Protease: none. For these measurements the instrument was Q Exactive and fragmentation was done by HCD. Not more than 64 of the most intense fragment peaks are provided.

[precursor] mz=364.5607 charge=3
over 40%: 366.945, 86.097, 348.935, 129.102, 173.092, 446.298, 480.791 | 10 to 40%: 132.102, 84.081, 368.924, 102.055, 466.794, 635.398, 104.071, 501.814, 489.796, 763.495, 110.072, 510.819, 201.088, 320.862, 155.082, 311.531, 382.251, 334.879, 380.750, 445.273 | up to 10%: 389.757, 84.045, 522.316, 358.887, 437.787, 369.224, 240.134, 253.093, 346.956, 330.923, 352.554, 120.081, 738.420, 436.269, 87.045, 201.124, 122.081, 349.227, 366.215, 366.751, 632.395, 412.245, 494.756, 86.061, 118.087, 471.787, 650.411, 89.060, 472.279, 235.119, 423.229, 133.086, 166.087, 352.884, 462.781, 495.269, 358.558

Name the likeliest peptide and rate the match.
AEKKLRPHL
Confidence: confident
Close rivals: nothing close

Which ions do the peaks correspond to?
imm(L/I) 86.097, a2 173.092, y7(2+) 446.298, b8(2+) 480.791, y1 132.102, imm(K-17) 84.081, imm(E) 102.055, y5 635.398, y8-18(2+) 501.814, y6 763.495, imm(H) 110.072, y8(2+) 510.819, b2 201.088, y6(2+) 382.251, imm(E-18) 84.045, y4 522.316, prec-17(3+) 358.887, y7-17(2+) 437.787, y3 366.215, b8-18(2+) 471.787, b8-17(2+) 472.279, PH internal 235.119, prec-18(3+) 358.558

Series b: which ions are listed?
b2 and b8.

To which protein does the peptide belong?
28S rRNA (cytosine-C(5))-methyltransferase (NSUN5, Q96P11), residues 62 to 70.

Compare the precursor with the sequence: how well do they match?
Theory gives m/z 364.5610; the error is then -0.8 ppm.

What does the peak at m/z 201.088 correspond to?
Peak m/z 201.088 -> b2: the first 2 residues (AE), charge 1+.